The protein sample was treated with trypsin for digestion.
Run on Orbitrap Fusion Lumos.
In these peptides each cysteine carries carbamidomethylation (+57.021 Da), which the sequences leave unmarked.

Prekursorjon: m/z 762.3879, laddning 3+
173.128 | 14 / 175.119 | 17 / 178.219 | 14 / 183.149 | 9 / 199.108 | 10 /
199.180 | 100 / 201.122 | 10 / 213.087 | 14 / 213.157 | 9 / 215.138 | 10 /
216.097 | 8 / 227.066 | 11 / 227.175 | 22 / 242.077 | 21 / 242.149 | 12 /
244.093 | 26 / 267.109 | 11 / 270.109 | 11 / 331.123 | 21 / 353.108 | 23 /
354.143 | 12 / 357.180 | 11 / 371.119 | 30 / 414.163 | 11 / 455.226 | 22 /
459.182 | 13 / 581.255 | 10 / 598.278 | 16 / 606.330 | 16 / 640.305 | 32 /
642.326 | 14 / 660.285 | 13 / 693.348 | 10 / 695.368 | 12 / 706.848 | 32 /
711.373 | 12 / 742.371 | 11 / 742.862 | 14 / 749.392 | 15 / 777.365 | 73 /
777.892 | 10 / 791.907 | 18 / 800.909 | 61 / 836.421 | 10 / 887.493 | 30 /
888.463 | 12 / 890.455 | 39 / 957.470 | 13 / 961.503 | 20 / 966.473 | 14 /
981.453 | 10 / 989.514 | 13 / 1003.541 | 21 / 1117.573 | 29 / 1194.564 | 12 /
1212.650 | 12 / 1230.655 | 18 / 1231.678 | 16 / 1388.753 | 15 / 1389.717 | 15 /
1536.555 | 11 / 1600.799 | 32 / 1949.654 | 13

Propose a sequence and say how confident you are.
LLQDSGAPDGTLNIIHGQHEAV
How sure: high, 99%
Also possible: none close

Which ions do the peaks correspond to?
455.226 y4 | 640.305 y6 | 777.365 y7 | 890.455 y8 | 1003.541 y9 | 1117.573 y10 | 1230.655 y11 | 1388.753 y13 | 1600.799 y15 | 800.909 y15^2 | 836.421 y16^2 | 227.175 b2 | 1212.650 y11-H2O | 791.907 y15-H2O^2 | 957.470 y19-NH3^2 | 199.180 a2 | 213.087 internal-PD | 215.138 internal-TL | 216.097 internal-SGA | 242.149 internal-LQ | 244.093 internal-QD | 267.109 internal-HE | 270.109 internal-PDG | 331.123 internal-QDS | 357.180 internal-LQD

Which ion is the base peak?
m/z 199.180 is identified as a2, representing the first 2 residues (LL), charge 1+, minus CO.